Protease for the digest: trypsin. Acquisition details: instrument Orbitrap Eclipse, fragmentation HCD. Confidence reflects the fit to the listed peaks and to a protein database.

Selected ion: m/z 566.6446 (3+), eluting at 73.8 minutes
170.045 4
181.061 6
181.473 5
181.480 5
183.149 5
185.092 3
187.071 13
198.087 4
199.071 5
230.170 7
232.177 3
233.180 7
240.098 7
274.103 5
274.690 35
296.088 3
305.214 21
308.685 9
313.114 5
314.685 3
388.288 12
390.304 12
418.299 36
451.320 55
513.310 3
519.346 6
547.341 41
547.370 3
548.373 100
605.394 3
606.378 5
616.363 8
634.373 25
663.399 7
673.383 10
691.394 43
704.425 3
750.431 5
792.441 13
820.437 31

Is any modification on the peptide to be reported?
Yes: a TMTpro tag on the N-terminus and a TMTpro tag on K10.

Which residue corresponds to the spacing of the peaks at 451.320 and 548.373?
The distance between the peaks is 97.053, which fits the residue mass of proline (P), 97.053.

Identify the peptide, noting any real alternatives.
[+304.2071]-LESGEQSDPK[+304.2071]
Estimated confidence: confident
Alternative assignments: -

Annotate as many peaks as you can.
187.071: internal GE | 274.103: internal ESG | 274.690: y2++ | 305.214: intact tag | 390.304: a1 | 418.299: b1 | 451.320: y1 | 519.346: a2 | 547.341: b2 | 548.373: y2 | 606.378: a3 | 616.363: b3-H2O | 634.373: b3 | 663.399: y3 | 673.383: b4-H2O | 691.394: b4 | 750.431: y4 | 792.441: a5 | 820.437: b5

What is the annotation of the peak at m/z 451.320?
m/z 451.320 is y1: the last residue (K), charge 1+.

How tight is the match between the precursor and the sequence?
theoretical_mz=566.6449; error=-0.5 ppm.